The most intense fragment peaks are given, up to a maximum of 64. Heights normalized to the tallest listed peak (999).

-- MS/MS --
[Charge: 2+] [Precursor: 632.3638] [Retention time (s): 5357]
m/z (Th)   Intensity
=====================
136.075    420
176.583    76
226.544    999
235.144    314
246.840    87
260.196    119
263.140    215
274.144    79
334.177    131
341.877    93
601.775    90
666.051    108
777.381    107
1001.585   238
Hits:
#1 VYAIDSLLELK (highly likely, 90%)
Formula: C59H98N12O18
Theoretical neutral mass: 1262.7122 Da
Error: +0.7 ppm
Explained intensity: 47%
Cleavages seen: 3 of 10
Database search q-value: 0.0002
Precursor neutral mass: 1262.713 Da
Residues the ladder does not order: V1-Y2, I4-E9, L10-K11
Fragment ions: Imm-Y (136.075), a2 (235.144), y2 (260.196), b2 (263.140), b3 (334.177), y9 (1001.585)

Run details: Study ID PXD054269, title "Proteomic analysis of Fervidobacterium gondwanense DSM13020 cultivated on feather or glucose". The sample derives from Fervidobacterium gondwanense DSM 13020. The sample: strain: DSM 13020; genome: CP126501. The protease used was trypsin. The instrument was Orbitrap Exploris 480.